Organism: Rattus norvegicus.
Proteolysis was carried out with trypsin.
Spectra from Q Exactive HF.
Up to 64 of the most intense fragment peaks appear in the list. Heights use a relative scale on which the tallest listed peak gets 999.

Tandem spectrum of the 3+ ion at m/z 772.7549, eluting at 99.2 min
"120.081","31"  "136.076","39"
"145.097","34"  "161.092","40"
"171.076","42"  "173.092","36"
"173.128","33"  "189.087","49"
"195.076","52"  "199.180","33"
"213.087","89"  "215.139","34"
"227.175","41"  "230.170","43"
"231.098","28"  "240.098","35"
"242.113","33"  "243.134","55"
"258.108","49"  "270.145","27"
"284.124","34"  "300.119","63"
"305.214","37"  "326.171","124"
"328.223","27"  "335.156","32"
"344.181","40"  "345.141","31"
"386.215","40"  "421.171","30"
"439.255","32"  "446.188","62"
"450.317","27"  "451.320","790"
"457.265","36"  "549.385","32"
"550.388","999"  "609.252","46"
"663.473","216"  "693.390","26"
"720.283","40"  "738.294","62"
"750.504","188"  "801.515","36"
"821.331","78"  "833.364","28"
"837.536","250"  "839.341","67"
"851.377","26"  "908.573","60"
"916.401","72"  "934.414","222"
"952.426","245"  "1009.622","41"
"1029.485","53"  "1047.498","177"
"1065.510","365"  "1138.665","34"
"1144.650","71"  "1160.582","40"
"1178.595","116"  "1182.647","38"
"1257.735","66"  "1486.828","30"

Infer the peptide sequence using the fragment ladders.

The precursor at m/z 772.7549, charge 3+, has a neutral mass of 2315.243 Da.

y ions, from the C-terminus, starting at water plus a proton (19.018):
y1 451.320: +432.302 = K(+304.21)
y2 550.388: +99.068 = V
y3 663.473: +113.085 = L/I
y4 750.504: +87.031 = S
y5 837.536: +87.032 = S
y6 908.573: +71.037 = A
y7 1009.622: +101.049 = T
y8 1138.665: +129.043 = E
Gap from the last y ion to MH+: 1177.59 = an open gap

b series, N-terminal end first, starting from the mass of a proton (1.007):
b2 189.087: +188.080 = a gap consistent with G + M, or S + T
b4 446.188: +257.101 = a gap consistent with A + W, or C(+57.02) + P, or E + Q
b5 609.252: +163.064 = Y
b6 738.294: +129.042 = E
b7 839.341: +101.047 = T
b8 952.426: +113.085 = L/I
b9 1065.510: +113.084 = L/I
b10 1178.595: +113.085 = L/I

These steps get as far as (188.080 Da)(257.101 Da)YETLLLETASSLVK[TMTpro], leaving the gaps open. Mass does not tell L from I, so L stands for either.

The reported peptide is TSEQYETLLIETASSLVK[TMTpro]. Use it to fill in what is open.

188.080: TS, 188.080 by calculation
257.101: EQ, 257.101 by calculation
The whole peptide comes to 2315.243 Da, against 2315.243 measured.

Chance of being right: 0.99
Labelled peaks:
136.076,Y immonium
145.097,TA-CO internal
161.092,a2
171.076,b2-H2O
173.092,TA internal
189.087,b2
199.180,LL-CO internal
213.087,ET-H2O internal
215.139,TL internal
227.175,LL internal
231.098,ET internal
240.098,EQ-H2O internal
243.134,IE internal
258.108,EQ internal
300.119,b3-H2O
305.214,intact tag
326.171,ETL-H2O internal
328.223,TLL internal
344.181,ETL internal
345.141,SEQ internal
421.171,EQY internal
446.188,b4
451.320,y1
457.265,ETLL internal
550.388,y2
609.252,b5
663.473,y3
720.283,b6-H2O
738.294,b6
750.504,y4
821.331,b7-H2O
837.536,y5
839.341,b7
908.573,y6
934.414,b8-H2O
952.426,b8
1009.622,y7
1047.498,b9-H2O
1065.510,b9
1138.665,y8
1160.582,b10-H2O
1178.595,b10